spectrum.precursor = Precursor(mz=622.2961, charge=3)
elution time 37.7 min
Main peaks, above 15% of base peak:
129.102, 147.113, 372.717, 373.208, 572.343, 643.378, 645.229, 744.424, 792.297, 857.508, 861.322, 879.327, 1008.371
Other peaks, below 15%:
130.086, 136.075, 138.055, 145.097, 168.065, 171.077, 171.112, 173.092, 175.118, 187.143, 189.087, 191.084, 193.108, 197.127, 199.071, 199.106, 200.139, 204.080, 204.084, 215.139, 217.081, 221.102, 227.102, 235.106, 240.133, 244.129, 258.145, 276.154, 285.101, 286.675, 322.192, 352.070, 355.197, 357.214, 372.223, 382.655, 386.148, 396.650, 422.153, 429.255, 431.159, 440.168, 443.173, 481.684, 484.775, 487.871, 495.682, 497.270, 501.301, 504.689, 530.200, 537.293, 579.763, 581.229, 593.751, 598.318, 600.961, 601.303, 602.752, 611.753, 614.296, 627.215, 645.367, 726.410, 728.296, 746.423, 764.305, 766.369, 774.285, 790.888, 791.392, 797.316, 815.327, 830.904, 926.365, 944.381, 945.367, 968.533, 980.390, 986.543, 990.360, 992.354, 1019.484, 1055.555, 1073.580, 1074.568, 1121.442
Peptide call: HM[+15.9949]TGSDFSEITAAKPEK
Confidence: confident
Alternative assignments: -
Chemical formula: C79H125N21O29S
Calculated mass: 1863.8673 Da
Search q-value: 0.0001
Order taken from the database: H1-M2
Marked peaks: y1-H2O+ 129.102, y1-NH3+ 130.086, int. TA-CO 145.097, y1+ 147.113, int. TA 173.092, int. IT-CO 187.143, int. SE-CO 189.087, int. IT-H2O 197.127, int. SE-H2O 199.071, int. PE-CO 199.106, int. AK 200.139, int. IT 215.139, int. SE 217.081, b2-CH4SO+ 221.102, int. PE 227.102, int. FS 235.106, int. TAA 244.129, y2-H2O+ 258.145, y2+ 276.154, b2+ 285.101, y5++ 286.675, y6++ 322.192, y3-H2O+ 355.197, int. ITAA 357.214, int. TAAK 372.223, y7++ 372.717, y3+ 373.208, b3+ 386.148, b7++ 396.650, y8++ 429.255, b8-H2O++ 431.159, b8++ 440.168, b4+ 443.173, y9-H2O++ 484.775, b9-H2O++ 495.682, y4+ 501.301, b9++ 504.689, b5+ 530.200, y10++ 537.293, y5+ 572.343, b6-CH4SO+ 581.229, prec-CH4SO+++ 600.961, b11-H2O++ 602.752, b11++ 611.753, b6-H2O+ 627.215, y6+ 643.378, b6+ 645.229, y7-H2O+ 726.410, b7-CH4SO+ 728.296, y7+ 744.424, a7+ 764.305, b7-H2O+ 774.285, y15++ 790.888, y15++ isotope 791.392, b7+ 792.297, b8-CH4SO+ 815.327, y8+ 857.508, b8-H2O+ 861.322, b8+ 879.327, y9-H2O+ 968.533, y9+ 986.543, b9-H2O+ 990.360, b9+ 1008.371, y10-H2O+ 1055.555, y10+ 1073.580, b10+ 1121.442

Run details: Protease for the digest: trypsin.